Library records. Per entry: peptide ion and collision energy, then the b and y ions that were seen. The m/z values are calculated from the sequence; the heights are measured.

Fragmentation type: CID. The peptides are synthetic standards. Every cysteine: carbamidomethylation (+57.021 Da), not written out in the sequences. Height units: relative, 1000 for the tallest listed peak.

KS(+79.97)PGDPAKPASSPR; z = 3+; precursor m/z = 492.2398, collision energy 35
[
- 296.101, 40 b2
- 307.666, 230 y6^2
- 371.714, 60 y7^2
- 431.197, 20 b8^2
- 446.236, 40 y4
- 450.175, 10 b4
- 455.759, 1000 y9^2
- 517.273, 40 y5
- 565.202, 240 b5
- 590.309, 280 y12^2
- 614.326, 370 y6
- 673.809, 50 y13^2
- 733.292, 70 b7
- 742.421, 10 y7
- 861.387, 40 b8
]

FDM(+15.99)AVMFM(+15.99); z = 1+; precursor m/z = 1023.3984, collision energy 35
[
- 313.122, 40 y2
- 410.138, 60 b3
- 444.162, 180 y3
- 481.175, 90 b4
- 543.231, 90 y4
- 580.244, 380 b5
- 614.268, 40 y5
- 711.284, 550 b6
- 761.303, 70 y6
- 858.352, 1000 b7
- 876.330, 30 y7
]

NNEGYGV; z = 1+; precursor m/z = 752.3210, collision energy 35
[
- 229.093, 60 b2
- 338.171, 30 y3
- 358.136, 160 b3
- 395.193, 60 y4
- 415.157, 130 b4
- 524.235, 260 y5
- 578.221, 1000 b5
- 635.242, 300 b6
- 638.278, 80 y6
]

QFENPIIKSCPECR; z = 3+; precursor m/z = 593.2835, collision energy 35
[
- 175.119, 20 y1
- 232.600, 10 y3^2
- 276.134, 40 b2
- 281.126, 100 y4^2
- 335.150, 50 y2
- 361.141, 80 y5^2
- 404.657, 40 y6^2
- 405.177, 50 b3
- 464.192, 20 y3
- 468.705, 20 y7^2
- 485.771, 120 b8^2
- 519.220, 50 b4
- 525.247, 20 y8^2
- 529.287, 120 b9^2
- 561.245, 1000 y4
- 581.789, 460 y9^2
- 609.303, 30 b10^2
- 616.273, 30 b5
- 630.315, 20 y10^2
- 687.337, 810 y11^2
- 721.276, 110 y5
- 722.350, 50 b12^2
- 729.357, 30 b6
- 751.858, 120 y12^2
- 802.366, 20 b13^2
- 808.308, 200 y6
- 825.392, 70 y13^2
- 970.536, 20 b8
- 1057.568, 20 b9
]

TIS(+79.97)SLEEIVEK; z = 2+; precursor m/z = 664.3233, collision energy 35
[
- 215.139, 120 b2
- 276.155, 70 y2
- 373.700, 10 y6^2
- 375.224, 190 y3
- 382.137, 50 b3
- 430.242, 20 y7^2
- 469.169, 20 b4
- 488.308, 150 y4
- 557.257, 1000 y9^2
- 613.799, 120 y10^2
- 617.350, 180 y5
- 711.296, 30 b6
- 746.393, 360 y6
- 840.339, 30 b7
- 859.477, 140 y7
- 946.509, 120 y8
- 953.423, 30 b8
- 1052.491, 30 b9
- 1113.508, 760 y9
- 1181.534, 30 b10
]

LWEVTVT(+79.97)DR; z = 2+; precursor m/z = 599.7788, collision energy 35
[
- 175.119, 50 y1
- 285.618, 30 y4^2
- 290.146, 160 y2
- 300.171, 1000 b2
- 385.676, 30 y6^2
- 429.213, 580 b3
- 450.197, 30 y7^2
- 471.160, 510 y3
- 528.282, 650 b4
- 543.237, 270 y8^2
- 570.228, 370 y4
- 629.329, 180 b5
- 671.276, 990 y5
- 728.398, 150 b6
- 770.344, 860 y6
- 899.387, 960 y7
- 909.412, 10 b7
- 1024.439, 40 b8
- 1085.466, 30 y8
]

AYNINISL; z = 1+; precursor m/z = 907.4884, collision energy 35
[
- 349.151, 20 b3
- 446.261, 20 y4
- 462.235, 50 b4
- 559.345, 80 y5
- 576.278, 90 b5
- 673.388, 60 y6
- 689.362, 1000 b6
- 776.394, 300 b7
- 836.451, 20 y7
]

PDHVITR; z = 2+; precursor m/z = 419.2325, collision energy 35
[
- 175.119, 70 y1
- 213.087, 60 b2
- 276.167, 70 y2
- 313.193, 1000 y5^2
- 332.177, 40 b6^2
- 350.146, 130 b3
- 370.706, 130 y6^2
- 389.251, 380 y3
- 449.214, 90 b4
- 488.319, 300 y4
- 562.298, 40 b5
- 625.378, 280 y5
- 663.346, 20 b6
- 740.405, 50 y6
]

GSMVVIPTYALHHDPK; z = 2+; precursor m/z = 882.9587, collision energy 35
[
- 276.101, 10 b3
- 359.193, 20 y3
- 375.170, 70 b4
- 474.238, 130 b5
- 496.251, 20 y4
- 541.275, 10 y9^2
- 587.322, 90 b6
- 589.801, 60 y10^2
- 633.310, 40 y5
- 646.343, 60 y11^2
- 684.375, 20 b7
- 695.878, 30 y12^2
- 745.412, 30 y13^2
- 746.394, 40 y6
- 761.380, 30 b14^2
- 785.423, 20 b8
- 809.906, 30 b15^2
- 810.932, 30 y14^2
- 817.432, 60 y7
- 948.486, 20 b9
- 980.495, 30 y8
- 1019.523, 10 b10
- 1081.542, 20 y9
- 1132.607, 20 b11
- 1178.595, 1000 y10
- 1269.666, 40 b12
- 1291.679, 160 y11
- 1390.748, 80 y12
- 1406.725, 30 b13
- 1521.752, 410 b14
]

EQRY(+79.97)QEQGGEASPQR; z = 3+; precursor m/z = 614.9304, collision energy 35
[
- 200.619, 20 y3^2
- 244.135, 40 y4^2
- 258.108, 80 b2
- 303.178, 20 y2
- 329.123, 20 b4^2
- 344.175, 20 y6^2
- 372.685, 60 y7^2
- 393.153, 10 b5^2
- 400.230, 640 y3
- 401.196, 120 y8^2
- 457.674, 160 b6^2
- 465.225, 160 y9^2
- 487.262, 850 y4
- 521.703, 360 b7^2
- 529.747, 70 y10^2
- 550.214, 200 b8^2
- 558.299, 1000 y5
- 578.725, 170 b9^2
- 593.776, 110 y11^2
- 643.246, 430 b10^2
- 657.239, 90 b4
- 678.764, 380 b11^2
- 687.342, 280 y6
- 715.291, 30 y12^2
- 722.280, 200 b12^2
- 744.363, 400 y7
- 770.807, 10 b13^2
- 785.298, 90 b5
- 793.341, 150 y13^2
- 801.385, 810 y8
- 834.836, 50 b14^2
- 914.340, 70 b6
- 929.444, 70 y9
- 1042.399, 30 b7
- 1058.486, 20 y10
- 1099.420, 20 b8
]

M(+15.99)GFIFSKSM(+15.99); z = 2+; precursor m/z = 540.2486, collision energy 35
[
- 166.053, 260 y1
- 205.064, 90 b2
- 253.085, 50 y2
- 352.133, 370 b3
- 381.180, 50 y3
- 438.220, 30 y7^2
- 457.726, 250 b8^2
- 465.217, 170 b4
- 466.731, 30 y8^2
- 468.212, 190 y4
- 612.285, 80 b5
- 615.281, 460 y5
- 699.317, 20 b6
- 728.365, 510 y6
- 827.412, 40 b7
- 875.433, 40 y7
- 914.444, 1000 b8
- 932.455, 20 y8
]

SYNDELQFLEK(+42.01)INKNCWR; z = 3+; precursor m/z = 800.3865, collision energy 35
[
- 251.103, 30 b2
- 439.208, 20 y6^2
- 480.173, 20 b4
- 495.751, 10 y7^2
- 580.803, 30 y8^2
- 609.215, 30 b5
- 635.272, 30 y4
- 645.325, 40 y9^2
- 701.867, 40 y10^2
- 705.333, 30 b11^2
- 722.299, 20 b6
- 761.875, 10 b12^2
- 763.367, 10 y5
- 775.401, 140 y11^2
- 839.430, 220 y12^2
- 895.972, 260 y13^2
- 960.493, 150 y14^2
- 997.426, 10 b8
- 1018.007, 260 y15^2
- 1075.028, 1000 y16^2
]